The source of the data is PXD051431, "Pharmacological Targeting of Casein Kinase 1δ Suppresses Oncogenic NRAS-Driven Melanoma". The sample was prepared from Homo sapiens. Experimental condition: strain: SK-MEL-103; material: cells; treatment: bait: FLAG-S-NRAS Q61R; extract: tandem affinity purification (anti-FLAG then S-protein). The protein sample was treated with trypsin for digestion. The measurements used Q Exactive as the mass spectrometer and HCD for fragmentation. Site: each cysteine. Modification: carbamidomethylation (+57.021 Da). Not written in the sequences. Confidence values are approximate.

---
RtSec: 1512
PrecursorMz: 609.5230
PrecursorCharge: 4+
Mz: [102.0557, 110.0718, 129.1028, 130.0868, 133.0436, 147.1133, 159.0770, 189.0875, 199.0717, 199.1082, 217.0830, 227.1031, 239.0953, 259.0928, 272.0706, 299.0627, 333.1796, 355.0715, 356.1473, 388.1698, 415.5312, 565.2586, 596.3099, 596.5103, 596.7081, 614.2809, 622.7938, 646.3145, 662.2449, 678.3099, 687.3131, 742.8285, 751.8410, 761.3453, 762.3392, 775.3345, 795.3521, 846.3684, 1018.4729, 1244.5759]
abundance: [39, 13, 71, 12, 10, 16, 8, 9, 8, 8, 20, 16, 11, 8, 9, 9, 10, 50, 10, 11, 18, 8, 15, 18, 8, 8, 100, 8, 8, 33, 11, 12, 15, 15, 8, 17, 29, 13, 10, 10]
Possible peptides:
#1 LKECEDASEEPEEKDANQGEK - 99%
Intensity explained: 79%
Protein: Large neutral amino acids transporter small subunit 4 (SLC43A2, Q8N370)
Protein's organism: Homo sapiens
Ions assigned: 102.0557 imm(E) | 129.1028 y1-18 | 130.0868 y1-17 | 133.0436 imm(C(cam)) | 147.1133 y1 | 159.0770 internal AS | 189.0875 internal SE-28 | 199.0717 internal SE-18 | 199.1082 internal EP-28 | 217.0830 internal SE | 227.1031 internal EP | 259.0928 internal EE | 333.1796 y3 | 356.1473 internal EEP | 388.1698 b6^2 | 415.5312 y11^3 | 565.2586 y10-18^2 | 614.2809 y11-17^2 | 622.7938 y11^2 | 646.3145 y6 | 678.3099 y12-18^2 | 687.3131 y12^2 | 742.8285 y13-18^2 | 751.8410 y13^2 | 761.3453 y7 | 775.3345 b6 | 795.3521 y14^2 | 846.3684 b7 | 1018.4729 y9 | 1244.5759 y11